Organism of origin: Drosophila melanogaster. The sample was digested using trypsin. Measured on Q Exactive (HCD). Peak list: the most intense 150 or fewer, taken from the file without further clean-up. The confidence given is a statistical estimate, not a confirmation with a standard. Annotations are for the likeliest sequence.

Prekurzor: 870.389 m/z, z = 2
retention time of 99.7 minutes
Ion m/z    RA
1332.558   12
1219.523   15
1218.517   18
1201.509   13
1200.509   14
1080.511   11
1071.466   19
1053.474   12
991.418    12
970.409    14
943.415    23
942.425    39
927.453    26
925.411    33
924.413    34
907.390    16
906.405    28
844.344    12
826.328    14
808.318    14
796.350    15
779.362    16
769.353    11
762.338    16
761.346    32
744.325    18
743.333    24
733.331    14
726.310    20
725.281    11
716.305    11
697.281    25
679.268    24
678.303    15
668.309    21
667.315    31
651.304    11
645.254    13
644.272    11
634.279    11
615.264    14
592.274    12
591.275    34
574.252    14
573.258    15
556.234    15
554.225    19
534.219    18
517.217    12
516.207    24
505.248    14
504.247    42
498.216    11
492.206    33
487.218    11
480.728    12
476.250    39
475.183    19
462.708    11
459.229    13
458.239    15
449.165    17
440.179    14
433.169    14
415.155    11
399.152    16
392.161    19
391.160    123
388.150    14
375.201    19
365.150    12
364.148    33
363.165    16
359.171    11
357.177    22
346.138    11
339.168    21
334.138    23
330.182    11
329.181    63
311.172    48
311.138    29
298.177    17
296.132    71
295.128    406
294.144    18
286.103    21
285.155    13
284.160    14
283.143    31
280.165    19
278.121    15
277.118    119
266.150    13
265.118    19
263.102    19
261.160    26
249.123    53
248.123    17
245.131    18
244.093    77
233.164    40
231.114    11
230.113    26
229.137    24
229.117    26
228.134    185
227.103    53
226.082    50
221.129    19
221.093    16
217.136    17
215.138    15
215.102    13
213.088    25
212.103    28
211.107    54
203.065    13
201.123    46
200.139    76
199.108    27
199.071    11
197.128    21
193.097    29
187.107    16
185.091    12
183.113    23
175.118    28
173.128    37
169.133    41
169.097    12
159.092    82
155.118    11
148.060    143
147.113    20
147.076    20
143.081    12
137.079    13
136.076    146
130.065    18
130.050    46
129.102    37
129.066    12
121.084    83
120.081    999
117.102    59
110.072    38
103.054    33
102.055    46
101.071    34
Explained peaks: y1 (148.060), y2 (295.128), y5 (651.304), b2 (228.134), b3 (329.181), b4 (476.250), b5 (591.275), b6 (678.303), b7 (779.362), b8 (942.425), b10 (1218.517), b11 (1332.558), y1-H2O (130.050), y2-H2O (277.118), y4-H2O (504.247), y5-NH3 (634.279), y7-H2O (943.415), b2-NH3 (211.107), b3-H2O (311.172), b4-H2O (458.239), b4-NH3 (459.229), b5-H2O (573.258), b5-NH3 (574.252), b7-H2O (761.346), b7-NH3 (762.338), b8-H2O (924.413), b9-H2O (1071.466), b10-H2O (1200.509), a2 (200.139), internal DS (203.065), internal QT-H2O (212.103), internal TF-CO (221.129), internal EN-H2O (226.082), internal QT (230.113), internal TF-H2O (231.114), internal IF-CO (233.164), internal EN (244.093), internal TF (249.123), internal IF (261.160), internal FD (263.102), internal TY (265.118), internal YF-CO (283.143), internal YF (311.138), internal ENI-H2O (339.168), internal TFD-H2O (346.138), internal ENI (357.177), internal TFD (364.148), internal NIF (375.201), internal FEN (391.160), internal YFE (440.179), internal QTFD (492.206), internal YFEN (554.225), immonium Q (101.071), immonium E (102.055), immonium F (120.081), immonium Y (136.076), immonium F isotope (121.084), immonium Y isotope (137.079), b2 isotope (229.137), y2-H2O isotope (278.121), y2 isotope (296.132), b3 isotope (330.182), internal TFD isotope (365.150), internal FEN isotope (392.161), y4-H2O isotope (505.248), b5 isotope (592.274), b8-H2O isotope (925.411), b10-H2O isotope (1201.509), b10 isotope (1219.523)
Likeliest peptide: VQTFDSTYFENIFE, high
Chemical formula: C81H110N16O27
Theoretical neutral mass: 1738.7726 Da
Share of listed intensity explained: 70%
Source protein: Eukaryotic translation initiation factor 3 subunit I (eIF3i, O02195)
Species: Drosophila melanogaster
Observed mass: 1738.763 Da